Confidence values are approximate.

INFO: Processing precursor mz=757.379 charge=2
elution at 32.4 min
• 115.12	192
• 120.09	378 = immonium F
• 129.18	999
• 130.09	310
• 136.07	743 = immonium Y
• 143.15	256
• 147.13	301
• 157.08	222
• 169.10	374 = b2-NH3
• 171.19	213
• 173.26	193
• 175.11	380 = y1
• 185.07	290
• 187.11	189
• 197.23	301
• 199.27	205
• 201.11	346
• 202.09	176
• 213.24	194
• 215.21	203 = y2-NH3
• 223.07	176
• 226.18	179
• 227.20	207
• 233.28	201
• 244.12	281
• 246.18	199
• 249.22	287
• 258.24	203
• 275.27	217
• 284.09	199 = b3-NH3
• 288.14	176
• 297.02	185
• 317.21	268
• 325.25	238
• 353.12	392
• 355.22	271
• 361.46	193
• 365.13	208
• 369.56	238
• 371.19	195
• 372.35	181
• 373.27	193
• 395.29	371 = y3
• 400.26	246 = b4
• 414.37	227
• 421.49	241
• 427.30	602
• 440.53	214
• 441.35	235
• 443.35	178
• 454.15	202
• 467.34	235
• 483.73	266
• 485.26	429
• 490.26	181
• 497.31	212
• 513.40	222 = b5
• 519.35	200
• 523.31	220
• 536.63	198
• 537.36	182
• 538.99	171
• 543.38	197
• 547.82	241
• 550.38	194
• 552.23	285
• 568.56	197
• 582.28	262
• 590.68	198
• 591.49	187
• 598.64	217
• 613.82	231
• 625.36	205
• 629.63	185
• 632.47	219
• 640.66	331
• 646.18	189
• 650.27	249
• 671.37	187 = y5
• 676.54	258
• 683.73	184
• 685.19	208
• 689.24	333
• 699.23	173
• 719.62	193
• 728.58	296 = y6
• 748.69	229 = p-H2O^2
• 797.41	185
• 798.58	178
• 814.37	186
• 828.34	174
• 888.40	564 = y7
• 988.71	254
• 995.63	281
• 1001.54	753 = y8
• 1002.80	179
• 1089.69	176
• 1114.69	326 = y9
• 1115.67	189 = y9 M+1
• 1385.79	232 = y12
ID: KGDVILC[Carbamidomethyl]GFEYGR
Confidence: 0.98
Formula: C67H104N18O20S
Calculated mass: 1512.7395 Da
Explained intensity: 23%
Order taken from the database: G2-V4, F9-E10, Y11-G12

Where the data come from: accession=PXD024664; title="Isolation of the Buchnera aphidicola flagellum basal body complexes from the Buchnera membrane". In terms of species, the sample is from Buchnera aphidicola str. APS (Acyrthosiphon pisum). Proteins were subjected to digestion with trypsin. MS/MS acquired on Orbitrap Fusion. The fragment scans are low resolution (about ±0.5 m/z).